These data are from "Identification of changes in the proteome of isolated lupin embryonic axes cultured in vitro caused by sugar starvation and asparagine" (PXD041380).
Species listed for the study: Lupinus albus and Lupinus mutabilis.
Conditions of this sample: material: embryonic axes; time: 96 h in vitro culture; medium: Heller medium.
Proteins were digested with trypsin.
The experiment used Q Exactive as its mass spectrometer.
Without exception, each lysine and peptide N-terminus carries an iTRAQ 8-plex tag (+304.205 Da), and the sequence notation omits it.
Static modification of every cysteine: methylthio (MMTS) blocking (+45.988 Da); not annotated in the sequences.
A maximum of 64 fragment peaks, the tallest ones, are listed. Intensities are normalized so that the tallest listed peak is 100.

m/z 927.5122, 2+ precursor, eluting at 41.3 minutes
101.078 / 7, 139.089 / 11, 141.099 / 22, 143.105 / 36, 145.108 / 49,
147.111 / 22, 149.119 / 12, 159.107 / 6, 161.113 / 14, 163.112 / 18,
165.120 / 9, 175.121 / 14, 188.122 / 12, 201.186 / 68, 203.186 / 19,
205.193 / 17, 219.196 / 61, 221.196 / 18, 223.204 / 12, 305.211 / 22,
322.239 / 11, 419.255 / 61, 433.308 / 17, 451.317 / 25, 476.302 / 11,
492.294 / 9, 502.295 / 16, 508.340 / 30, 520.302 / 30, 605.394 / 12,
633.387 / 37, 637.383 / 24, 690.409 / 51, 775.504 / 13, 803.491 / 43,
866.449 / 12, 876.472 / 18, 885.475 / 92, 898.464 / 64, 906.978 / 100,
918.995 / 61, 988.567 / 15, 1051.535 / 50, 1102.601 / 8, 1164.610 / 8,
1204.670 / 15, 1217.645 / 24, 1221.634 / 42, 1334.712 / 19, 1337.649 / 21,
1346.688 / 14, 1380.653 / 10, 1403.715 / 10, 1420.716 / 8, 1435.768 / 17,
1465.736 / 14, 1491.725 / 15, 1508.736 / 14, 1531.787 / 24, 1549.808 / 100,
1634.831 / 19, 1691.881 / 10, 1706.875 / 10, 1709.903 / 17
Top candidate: NTLGIGQNDEGK - 0.99
Mods: only the fixed ones
Calculated mass: 1853.0104 Da
Mass error: -0.3 ppm
Intensity explained: 39%
Cleavages seen: 10 of 11
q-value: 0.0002
Precursor neutral mass: 1853.010 Da
Ion assignments: 419.255 (b1+), 918.995 (p-NH3++), 690.409 (b4+), 1051.535 (y7+), 803.491 (b5+), 1221.634 (y9+), 633.387 (b3+), 520.302 (b2+), 508.340 (y2+), 451.317 (y1+), 1217.645 (b9+), 637.383 (y3+), 305.211 (cleaved tag), 1334.712 (y10+), 433.308 (y1-H2O+), 1435.768 (y11+), 502.295 (b2-H2O+), 988.567 (b7+), 1346.688 (b10+), 605.394 (a3+), 866.449 (y5+), 1403.715 (b11+), 1102.601 (b8+), 1164.610 (y8+)